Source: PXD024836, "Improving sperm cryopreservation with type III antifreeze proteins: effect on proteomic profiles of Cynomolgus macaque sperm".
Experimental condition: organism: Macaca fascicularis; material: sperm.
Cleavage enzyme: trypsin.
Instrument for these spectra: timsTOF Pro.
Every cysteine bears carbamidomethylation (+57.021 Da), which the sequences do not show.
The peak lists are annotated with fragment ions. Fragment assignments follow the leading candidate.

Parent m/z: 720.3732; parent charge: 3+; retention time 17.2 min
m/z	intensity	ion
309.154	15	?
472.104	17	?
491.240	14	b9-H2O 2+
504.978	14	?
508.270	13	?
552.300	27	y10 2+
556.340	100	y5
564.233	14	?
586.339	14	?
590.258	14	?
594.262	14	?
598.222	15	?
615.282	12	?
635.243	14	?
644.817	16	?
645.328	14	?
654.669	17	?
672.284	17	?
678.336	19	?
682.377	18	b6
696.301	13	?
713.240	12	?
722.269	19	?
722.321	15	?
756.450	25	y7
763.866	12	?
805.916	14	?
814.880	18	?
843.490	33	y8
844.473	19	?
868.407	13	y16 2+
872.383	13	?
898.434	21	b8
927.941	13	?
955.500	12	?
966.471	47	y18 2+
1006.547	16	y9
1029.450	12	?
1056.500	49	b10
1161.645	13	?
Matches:
- KVPVEESETGPYSSIPSKPK (prob. 90%)
PTMs: none
Molecular formula: C96H155N23O33
Monoisotopic mass: 2158.1158 Da
Mass error: -8.3 ppm
Intensity explained: 46%